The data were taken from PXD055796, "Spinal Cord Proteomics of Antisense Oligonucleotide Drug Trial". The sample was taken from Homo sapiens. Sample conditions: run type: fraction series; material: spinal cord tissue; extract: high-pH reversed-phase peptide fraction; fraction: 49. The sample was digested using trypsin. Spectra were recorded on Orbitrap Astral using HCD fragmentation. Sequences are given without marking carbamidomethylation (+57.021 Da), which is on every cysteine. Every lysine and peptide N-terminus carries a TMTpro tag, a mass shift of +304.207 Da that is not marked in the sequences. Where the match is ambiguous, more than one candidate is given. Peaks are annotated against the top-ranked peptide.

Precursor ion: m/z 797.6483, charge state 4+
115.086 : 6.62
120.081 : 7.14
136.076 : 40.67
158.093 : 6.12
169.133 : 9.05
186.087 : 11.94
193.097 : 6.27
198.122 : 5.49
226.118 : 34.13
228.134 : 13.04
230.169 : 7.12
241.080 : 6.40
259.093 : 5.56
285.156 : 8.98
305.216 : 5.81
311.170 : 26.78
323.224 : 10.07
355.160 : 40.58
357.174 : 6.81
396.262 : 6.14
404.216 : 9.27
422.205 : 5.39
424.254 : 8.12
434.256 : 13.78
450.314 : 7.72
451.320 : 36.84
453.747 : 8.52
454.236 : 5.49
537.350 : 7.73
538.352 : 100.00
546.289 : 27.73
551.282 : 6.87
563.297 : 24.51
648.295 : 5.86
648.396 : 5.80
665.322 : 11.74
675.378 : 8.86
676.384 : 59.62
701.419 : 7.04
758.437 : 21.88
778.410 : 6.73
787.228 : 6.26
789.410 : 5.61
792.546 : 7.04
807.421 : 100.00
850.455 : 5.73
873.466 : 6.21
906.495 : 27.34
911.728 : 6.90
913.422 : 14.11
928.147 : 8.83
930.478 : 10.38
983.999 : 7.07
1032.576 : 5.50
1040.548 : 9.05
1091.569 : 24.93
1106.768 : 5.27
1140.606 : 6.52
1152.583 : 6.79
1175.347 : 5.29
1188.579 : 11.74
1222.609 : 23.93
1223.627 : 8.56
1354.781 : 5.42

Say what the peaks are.
136.076 -> imm Y; 158.093 -> internal-QG-28; 186.087 -> internal-QG; 198.122 -> internal-PQ-28; 226.118 -> internal-PQ; 228.134 -> internal-VQ; 241.080 -> internal-EE-18; 259.093 -> internal-EE; 285.156 -> internal-VQG; 305.216 -> whole tag; 311.170 -> internal-PVN; 355.160 -> internal-PQE; 357.174 -> internal-NIE; 424.254 -> internal-PVNI; 434.256 -> b1; 451.320 -> y1; 538.352 -> y2; 551.282 -> internal-PQEPV; 563.297 -> b2; 648.396 -> a3; 665.322 -> internal-PQEPVN; 676.384 -> b3; 701.419 -> y3; 758.437 -> y4; 789.410 -> b4-18; 807.421 -> b4; 873.466 -> y5; 906.495 -> b5; 930.478 -> y6; 1091.569 -> b7; 1188.579 -> y8; 1222.609 -> b8

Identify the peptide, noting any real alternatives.
EEIMVQGMPQEPVNIEEGDGYSK
How sure: firm